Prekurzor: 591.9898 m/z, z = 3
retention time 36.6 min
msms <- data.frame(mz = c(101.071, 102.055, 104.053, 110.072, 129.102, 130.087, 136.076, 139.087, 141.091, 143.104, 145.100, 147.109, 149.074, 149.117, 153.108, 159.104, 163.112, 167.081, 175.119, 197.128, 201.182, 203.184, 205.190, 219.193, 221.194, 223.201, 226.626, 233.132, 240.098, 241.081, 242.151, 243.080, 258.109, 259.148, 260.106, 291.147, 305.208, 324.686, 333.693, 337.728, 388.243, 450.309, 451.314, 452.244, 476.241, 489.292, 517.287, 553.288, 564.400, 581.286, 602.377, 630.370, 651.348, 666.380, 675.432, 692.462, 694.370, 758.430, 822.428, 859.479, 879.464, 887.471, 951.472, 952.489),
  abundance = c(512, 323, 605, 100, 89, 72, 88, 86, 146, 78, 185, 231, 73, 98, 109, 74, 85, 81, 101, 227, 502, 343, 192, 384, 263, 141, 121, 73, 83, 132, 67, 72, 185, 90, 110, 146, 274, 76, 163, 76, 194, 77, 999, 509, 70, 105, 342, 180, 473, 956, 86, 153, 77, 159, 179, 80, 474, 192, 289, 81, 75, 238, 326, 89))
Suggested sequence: (itraq8)-M(ox)EIQEMQLK(itraq8)
Estimated probability: 0.50
Runners-up: (itraq8)-M(ox)ELQEMQLK(itraq8) (0.50)
Observed mass: 1772.948 Da
Marked peaks under the best match:
Imm-Q	101.071
Imm-E	102.055
Imm-M	104.053
tag ion	305.208
y1+	451.314
b1+	452.244
b2-CH4SO+	517.287
a2+	553.288
y2+	564.400
b2+	581.286
b3-CH4SO+	630.370
a3+	666.380
y3-NH3+	675.432
y3+	692.462
b3+	694.370
b4-CH4SO+	758.430
b4+	822.428
b5-CH4SO+	887.471
b5+	951.472

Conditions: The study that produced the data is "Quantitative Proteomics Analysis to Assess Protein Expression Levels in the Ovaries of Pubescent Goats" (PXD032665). The sample under study is from Capra hircus. Ovarian proteins extracted, trypsin digested, iTRAQ labelled and pooled; Easy-nLC 1200 C18 nano-LC (60 min gradient) coupled to Orbitrap Exploris 480, nano-ESI positive, data-dependent acquisition with HCD. Experimental condition: strain: Anhui white goat; material: ovary; itraq mix: prepubertal and pubertal ovaries. The proteins had been digested by trypsin.